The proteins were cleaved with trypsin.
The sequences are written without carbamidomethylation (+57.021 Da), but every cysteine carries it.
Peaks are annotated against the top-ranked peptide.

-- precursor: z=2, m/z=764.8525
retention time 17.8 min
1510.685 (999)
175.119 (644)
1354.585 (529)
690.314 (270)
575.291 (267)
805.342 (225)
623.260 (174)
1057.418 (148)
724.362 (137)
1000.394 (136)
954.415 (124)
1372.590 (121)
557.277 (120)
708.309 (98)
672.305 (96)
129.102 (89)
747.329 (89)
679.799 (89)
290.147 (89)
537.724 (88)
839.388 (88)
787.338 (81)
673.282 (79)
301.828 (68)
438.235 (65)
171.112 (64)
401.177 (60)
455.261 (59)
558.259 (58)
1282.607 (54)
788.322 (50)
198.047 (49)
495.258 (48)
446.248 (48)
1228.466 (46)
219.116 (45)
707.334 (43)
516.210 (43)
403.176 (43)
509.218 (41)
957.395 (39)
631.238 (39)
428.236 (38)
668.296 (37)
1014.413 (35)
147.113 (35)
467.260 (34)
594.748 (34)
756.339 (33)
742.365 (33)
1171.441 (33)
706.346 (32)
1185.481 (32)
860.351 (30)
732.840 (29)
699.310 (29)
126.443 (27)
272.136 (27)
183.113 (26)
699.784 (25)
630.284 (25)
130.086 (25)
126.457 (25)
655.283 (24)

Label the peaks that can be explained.
171.11,b2
175.12,y1
272.14,y2-H2O
290.15,y2
401.18,int. DER
428.24,y3-H2O
438.24,b5-NH3
446.25,y3
455.26,b5
495.26,b6-NH3
509.22,y8++
537.72,y9++
557.28,y4-H2O
558.26,y4-NH3
575.29,y4
594.75,y10++
623.26,y11++
672.31,y5-H2O
673.28,y5-NH3
679.80,y12++
690.31,y5
699.31,y13-H2O++
706.35,b8-H2O
707.33,b8-NH3
708.31,y13++
724.36,b8
756.34,prec-NH3++
787.34,y6-H2O
788.32,y6-NH3
805.34,y6
839.39,b9
954.42,b10
1000.39,y8-NH3
1057.42,y9-NH3
1354.59,b13

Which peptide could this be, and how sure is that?
- LGLGNGPDDDERDR - 99%

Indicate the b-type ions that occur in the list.
b2, b5, b8, b9, b10 and b13.

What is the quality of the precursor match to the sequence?
The calculated m/z equals 764.8530; accordingly, the error equals -0.6 ppm.